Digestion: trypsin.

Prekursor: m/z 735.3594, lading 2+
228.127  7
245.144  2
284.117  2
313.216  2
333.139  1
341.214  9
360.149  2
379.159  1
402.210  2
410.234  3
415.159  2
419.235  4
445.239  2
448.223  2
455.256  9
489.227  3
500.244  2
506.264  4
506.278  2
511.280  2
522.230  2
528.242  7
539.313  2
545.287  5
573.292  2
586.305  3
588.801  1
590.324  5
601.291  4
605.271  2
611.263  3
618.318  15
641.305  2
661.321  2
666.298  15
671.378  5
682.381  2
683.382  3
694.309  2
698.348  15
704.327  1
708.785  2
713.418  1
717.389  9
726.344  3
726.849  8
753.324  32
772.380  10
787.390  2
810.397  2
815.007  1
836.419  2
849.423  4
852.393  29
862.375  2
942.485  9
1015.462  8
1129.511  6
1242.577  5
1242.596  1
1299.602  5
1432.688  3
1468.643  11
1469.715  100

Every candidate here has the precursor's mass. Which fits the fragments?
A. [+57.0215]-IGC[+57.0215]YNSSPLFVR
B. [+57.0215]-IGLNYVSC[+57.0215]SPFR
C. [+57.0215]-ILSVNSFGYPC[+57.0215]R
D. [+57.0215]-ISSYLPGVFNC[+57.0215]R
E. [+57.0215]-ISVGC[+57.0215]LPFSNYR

Option B, [+57.0215]-IGLNYVSC[+57.0215]SPFR. In terms of matched b and y ions, the counts are 2 for A, 12 for B, 2 for C, 1 for D and 1 for E.

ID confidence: strong
What each peak is:
a3	313.216
b3	341.214
y3-NH3	402.210
y3	419.235
b4	455.256
y4	506.264
a5	590.324
b5-NH3	601.291
b5	618.318
y11-H2O 2+	641.305
y5	666.298
b6	717.389
precursor-H2O 2+	726.344
precursor-NH3 2+	726.849
y6	753.324
b7-NH3	787.390
y7	852.393
y8	1015.462
y9	1129.511
y10	1242.596
y11	1299.602